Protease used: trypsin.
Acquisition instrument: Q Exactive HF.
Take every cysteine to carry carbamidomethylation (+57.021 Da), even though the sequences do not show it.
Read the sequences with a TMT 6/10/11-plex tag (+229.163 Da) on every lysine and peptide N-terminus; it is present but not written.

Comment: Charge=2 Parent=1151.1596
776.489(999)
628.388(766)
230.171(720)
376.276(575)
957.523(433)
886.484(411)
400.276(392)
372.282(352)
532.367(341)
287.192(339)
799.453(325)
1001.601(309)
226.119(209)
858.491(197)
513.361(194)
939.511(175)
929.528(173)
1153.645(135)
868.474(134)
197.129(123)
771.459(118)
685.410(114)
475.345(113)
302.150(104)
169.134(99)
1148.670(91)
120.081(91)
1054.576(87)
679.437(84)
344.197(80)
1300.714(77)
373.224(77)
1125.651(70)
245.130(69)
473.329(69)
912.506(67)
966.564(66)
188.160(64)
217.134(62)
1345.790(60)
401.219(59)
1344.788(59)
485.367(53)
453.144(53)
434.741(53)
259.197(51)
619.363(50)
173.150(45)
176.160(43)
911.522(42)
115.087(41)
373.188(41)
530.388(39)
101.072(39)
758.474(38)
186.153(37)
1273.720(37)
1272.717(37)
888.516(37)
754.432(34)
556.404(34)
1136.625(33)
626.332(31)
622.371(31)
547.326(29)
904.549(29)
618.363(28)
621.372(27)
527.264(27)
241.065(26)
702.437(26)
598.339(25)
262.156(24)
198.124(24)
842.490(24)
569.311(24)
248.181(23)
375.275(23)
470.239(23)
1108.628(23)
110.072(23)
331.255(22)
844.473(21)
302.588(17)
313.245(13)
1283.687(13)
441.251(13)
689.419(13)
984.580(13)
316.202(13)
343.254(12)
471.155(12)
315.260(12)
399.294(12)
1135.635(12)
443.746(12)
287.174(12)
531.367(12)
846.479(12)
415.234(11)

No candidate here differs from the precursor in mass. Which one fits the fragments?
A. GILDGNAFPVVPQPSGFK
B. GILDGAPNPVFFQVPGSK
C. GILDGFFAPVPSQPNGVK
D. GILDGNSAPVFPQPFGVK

The peptide is GILDGNSAPVFPQPFGVK (D). Number of matched b and y ions: 7 for A, 7 for B, 8 for C and 20 for D.

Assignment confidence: 99%
Peak annotations:
- 101.072: imm. Q
- 120.081: imm. F
- 169.134: PV-CO internal
- 197.129: PV internal
- 198.124: PQ-CO internal
- 217.134: FP-CO internal
- 226.119: PQ internal
- 230.171: whole tag
- 245.130: FP internal
- 259.197: a1
- 287.192: b1
- 302.150: PFG internal
- 344.197: PVF internal
- 372.282: a2
- 373.188: FPQ internal
- 376.276: y1
- 400.276: b2
- 401.219: PFGV internal
- 415.234: APVF internal
- 441.251: PVFP internal
- 470.239: FPQP internal
- 475.345: y2
- 485.367: a3
- 513.361: b3
- 527.264: PQPFG internal
- 532.367: y3
- 569.311: PVFPQ internal
- 626.332: PQPFGV internal
- 628.388: b4
- 679.437: y4
- 685.410: b5
- 771.459: a6
- 776.489: y5
- 799.453: b6
- 858.491: a7
- 868.474: b7-H2O
- 886.484: b7
- 904.549: y6
- 929.528: a8
- 939.511: b8-H2O
- 957.523: b8
- 984.580: y7-NH3
- 1001.601: y7
- 1054.576: b9
- 1125.651: a10
- 1135.635: b10-H2O
- 1136.625: b10-NH3
- 1148.670: y8
- 1153.645: b10
- 1272.717: a11
- 1273.720: a11 iso1
- 1283.687: b11-NH3
- 1300.714: b11
- 1344.788: y10
- 1345.790: y10 iso1